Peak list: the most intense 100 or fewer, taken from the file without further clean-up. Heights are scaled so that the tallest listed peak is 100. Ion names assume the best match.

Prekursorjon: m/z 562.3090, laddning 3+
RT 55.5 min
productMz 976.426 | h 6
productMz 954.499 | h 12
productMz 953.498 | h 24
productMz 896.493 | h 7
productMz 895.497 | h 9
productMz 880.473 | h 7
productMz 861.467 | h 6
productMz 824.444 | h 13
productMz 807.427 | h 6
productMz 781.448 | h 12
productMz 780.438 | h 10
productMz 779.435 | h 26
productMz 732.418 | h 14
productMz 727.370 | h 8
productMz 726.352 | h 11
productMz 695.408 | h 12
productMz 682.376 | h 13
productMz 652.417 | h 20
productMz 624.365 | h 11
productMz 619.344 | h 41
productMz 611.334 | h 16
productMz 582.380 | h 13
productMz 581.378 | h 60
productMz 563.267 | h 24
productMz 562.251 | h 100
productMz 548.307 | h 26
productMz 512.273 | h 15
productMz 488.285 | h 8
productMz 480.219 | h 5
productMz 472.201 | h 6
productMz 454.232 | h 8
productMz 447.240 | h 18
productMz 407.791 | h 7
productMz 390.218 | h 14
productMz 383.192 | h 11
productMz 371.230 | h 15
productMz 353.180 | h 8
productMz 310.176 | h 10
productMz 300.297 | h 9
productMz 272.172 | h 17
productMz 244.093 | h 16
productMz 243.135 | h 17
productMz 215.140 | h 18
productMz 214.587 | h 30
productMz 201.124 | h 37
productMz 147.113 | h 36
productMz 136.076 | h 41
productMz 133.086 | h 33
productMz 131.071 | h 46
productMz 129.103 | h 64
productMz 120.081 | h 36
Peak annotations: y1 at 147.113; y5 at 548.307; y6 at 619.344; y6++ at 310.176; y7 at 732.418; y8 at 861.467; b6 at 624.365; b7 at 695.408; b8 at 824.444; b9 at 953.498; y1-H2O at 129.103; b8-NH3 at 807.427; b12-NH3++ at 611.334; internal PADV at 383.192; internal PADVA at 454.232; b9 iso1 at 954.499
Candidate: KLPADVAEELATTAQK [90%]
PTMs: none | Calculated mass: 1683.9043 Da | Matched intensity: 30% | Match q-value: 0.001 | Protein's organism: Plasmodium falciparum | Neutral mass: 1683.905 Da

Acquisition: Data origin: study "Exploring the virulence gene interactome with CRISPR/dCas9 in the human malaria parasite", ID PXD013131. Sample source (organism): Plasmodium falciparum 3D7. Proteolytic enzyme: trypsin. Instrument: Q Exactive HF-X (fragmentation by HCD).